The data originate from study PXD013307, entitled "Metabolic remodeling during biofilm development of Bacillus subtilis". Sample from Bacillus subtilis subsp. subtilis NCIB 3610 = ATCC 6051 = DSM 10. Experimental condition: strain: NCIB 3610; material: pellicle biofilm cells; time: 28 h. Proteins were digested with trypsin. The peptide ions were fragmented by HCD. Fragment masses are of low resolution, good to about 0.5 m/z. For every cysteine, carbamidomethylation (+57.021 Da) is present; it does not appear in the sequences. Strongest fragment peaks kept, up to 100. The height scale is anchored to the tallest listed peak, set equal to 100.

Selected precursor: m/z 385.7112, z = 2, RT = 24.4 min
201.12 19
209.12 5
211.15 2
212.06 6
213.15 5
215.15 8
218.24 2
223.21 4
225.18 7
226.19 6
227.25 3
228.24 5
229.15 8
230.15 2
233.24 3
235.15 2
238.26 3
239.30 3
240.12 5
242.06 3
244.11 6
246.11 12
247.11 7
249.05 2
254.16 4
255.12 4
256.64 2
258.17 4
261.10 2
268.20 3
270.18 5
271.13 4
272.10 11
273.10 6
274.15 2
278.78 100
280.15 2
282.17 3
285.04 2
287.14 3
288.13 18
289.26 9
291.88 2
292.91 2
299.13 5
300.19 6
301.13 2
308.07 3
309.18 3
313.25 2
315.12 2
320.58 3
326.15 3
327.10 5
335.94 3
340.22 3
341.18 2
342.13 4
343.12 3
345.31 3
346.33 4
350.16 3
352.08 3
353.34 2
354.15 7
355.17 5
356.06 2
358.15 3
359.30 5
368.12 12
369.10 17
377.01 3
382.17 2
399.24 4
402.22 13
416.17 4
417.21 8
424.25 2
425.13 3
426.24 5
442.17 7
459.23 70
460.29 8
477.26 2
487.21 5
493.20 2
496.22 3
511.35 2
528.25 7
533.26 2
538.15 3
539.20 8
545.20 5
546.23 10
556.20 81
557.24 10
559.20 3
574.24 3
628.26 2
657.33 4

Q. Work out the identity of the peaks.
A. y3 +LNR at 402.22, y4 +G at 459.23, y5 +P at 556.20, y5²⁺ at 278.78, b2 +DV at 215.15, b4 +PG at 369.10, y2-NH3 at 272.10, y5-NH3 at 539.20, y4 isotope at 460.29, y5 isotope at 557.24

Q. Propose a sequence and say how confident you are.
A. DVPGLNR
ID confidence: good, 95%
Other contenders: none close

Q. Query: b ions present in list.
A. b2 and b4.

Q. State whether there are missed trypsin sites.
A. There are none.